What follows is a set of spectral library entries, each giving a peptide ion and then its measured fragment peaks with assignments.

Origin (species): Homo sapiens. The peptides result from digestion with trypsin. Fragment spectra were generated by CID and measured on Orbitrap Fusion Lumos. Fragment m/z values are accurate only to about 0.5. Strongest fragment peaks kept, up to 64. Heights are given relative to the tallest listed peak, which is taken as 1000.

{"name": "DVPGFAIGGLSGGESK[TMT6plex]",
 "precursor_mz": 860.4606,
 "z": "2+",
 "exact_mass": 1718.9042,
 "peaks": [[373.15, 11], [376.31, 19, "y1"], [442.27, 16], [463.29, 25, "y2"], [486.27, 16], [555.25, 17], [583.33, 24], [587.25, 17, "b6"], [592.37, 10, "y3"], [633.46, 10], [649.39, 29, "y4"], [700.38, 40, "b7"], [706.43, 87, "y5"], [713.40, 11], [744.41, 33, "y14-H2O++"], [753.44, 1000, "y14++"], [757.36, 19, "b8"], [760.39, 10], [793.46, 117, "y6"], [814.37, 14, "b9"], [828.46, 27], [842.46, 17], [851.49, 21, "p-H2O++"], [906.52, 22, "y7"], [927.50, 64, "b10"], [963.51, 53, "y8"], [1014.52, 52, "b11"], [1020.53, 177, "y9"], [1071.51, 14, "b12"], [1133.59, 64, "y10"], [1177.60, 15], [1204.62, 48, "y11"], [1257.52, 21, "b14"], [1344.67, 22, "b15"]]}
Confidence in the match: 0.99

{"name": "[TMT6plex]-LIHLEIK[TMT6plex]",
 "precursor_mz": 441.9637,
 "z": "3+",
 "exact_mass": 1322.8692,
 "peaks": [[197.18, 20], [215.17, 68], [230.27, 17], [243.13, 130], [275.34, 16], [283.27, 80], [297.25, 703, "b3++"], [339.84, 54], [343.28, 33, "b1"], [353.84, 313, "b4++"], [356.20, 13], [357.29, 29, "y4-H2O++"], [366.29, 59, "y4++"], [375.52, 18], [376.33, 432, "y1"], [377.32, 27, "y1 M+1"], [404.35, 136], [418.34, 1000, "b5++"], [428.36, 15], [434.91, 28, "y5++"], [436.00, 121, "p-H2O+++"], [456.37, 329, "b2"], [457.33, 24, "b2 M+1"], [460.86, 48], [474.87, 157, "b6++"], [483.78, 13], [488.57, 24], [489.35, 806, "y2"], [490.33, 69, "y2 M+1"], [565.41, 37, "a3"], [583.32, 27], [583.97, 54], [585.23, 36], [592.52, 13], [593.42, 654, "b3"], [594.37, 77, "b3 M+1"], [600.40, 72, "y3-H2O"], [617.64, 18], [618.42, 632, "y3"], [619.38, 70, "y3 M+1"], [706.46, 23, "b4"], [731.47, 129, "y4"], [732.43, 20, "y4 M+1"], [835.55, 13, "b5"]]}
Confidence in the match: 0.95

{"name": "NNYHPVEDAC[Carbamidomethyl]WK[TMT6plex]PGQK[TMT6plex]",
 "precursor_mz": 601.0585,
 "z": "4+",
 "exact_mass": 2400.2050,
 "peaks": [[230.17, 30], [321.05, 19], [329.81, 391, "y4++"], [339.22, 18], [352.74, 48], [376.34, 73, "y1"], [386.22, 25], [401.29, 29], [427.36, 19], [433.34, 19], [454.69, 48], [478.40, 23], [485.25, 21, "b8++"], [503.30, 15], [504.30, 43, "y2"], [506.83, 18], [508.41, 217, "y5++"], [511.42, 14], [512.32, 36], [516.75, 15], [520.70, 77, "b9++"], [521.31, 22], [529.33, 114, "b4"], [536.94, 29], [543.04, 185], [544.38, 89, "y3-NH3"], [559.53, 14], [561.33, 73, "y3"], [569.19, 75], [570.34, 28], [572.43, 21], [573.63, 16], [576.29, 115, "b12-H2O+++ or b12-NH3+++"], [579.46, 21], [582.06, 1000, "b12+++"], [583.42, 31], [585.91, 37], [586.95, 45], [589.16, 24], [590.16, 15], [592.24, 55], [614.28, 13], [625.04, 18], [648.44, 21], [657.41, 28], [658.43, 682, "y4"], [659.37, 99, "y4 M+1"], [670.99, 14], [676.04, 35], [679.89, 23], [681.51, 126, "y7++"], [685.09, 32], [693.86, 98, "b11++"], [704.40, 27], [725.20, 65], [758.24, 14], [799.34, 21], [801.23, 16], [808.01, 177], [863.78, 32], [872.56, 638, "b12++"], [969.34, 16, "b8"], [1040.42, 63, "b9"], [1200.39, 20, "b10"]]}
Confidence in the match: 0.99

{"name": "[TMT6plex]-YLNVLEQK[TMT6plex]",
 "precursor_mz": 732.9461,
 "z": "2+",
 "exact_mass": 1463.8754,
 "peaks": [[230.16, 111], [376.26, 276, "y1"], [393.24, 158, "b1"], [433.28, 135], [489.34, 156], [504.36, 194, "y2"], [506.29, 113, "b2"], [516.16, 102], [546.33, 125], [620.33, 202, "b3"], [624.66, 85], [625.37, 83], [633.37, 156, "y3"], [638.68, 74], [643.61, 98], [647.87, 615], [679.63, 245], [680.51, 92], [683.32, 664], [687.77, 97], [691.34, 109], [698.13, 124], [700.88, 799], [701.68, 130], [706.14, 103], [709.04, 1000], [710.40, 74], [711.65, 562], [712.51, 99], [714.79, 270], [716.29, 119], [717.45, 204], [718.53, 107], [719.39, 205, "b4"], [721.15, 101], [722.05, 84], [724.05, 518, "p-H2O++"], [725.32, 155], [726.38, 89], [746.48, 211, "y4"], [806.39, 93], [832.49, 138, "b5"], [842.24, 101], [845.56, 135, "y5"], [855.00, 107], [876.33, 84], [911.39, 101], [919.39, 112], [921.65, 82], [954.53, 108], [959.52, 201, "y6"], [960.40, 85, "y6 M+1"], [961.51, 205, "b6"], [1011.79, 93], [1032.47, 98], [1072.63, 239, "y7"], [1089.56, 159, "b7"], [1133.54, 79], [1235.66, 129], [1306.72, 152], [1307.76, 185], [1309.69, 156], [1310.62, 139], [1365.58, 147]]}
Confidence in the match: 0.99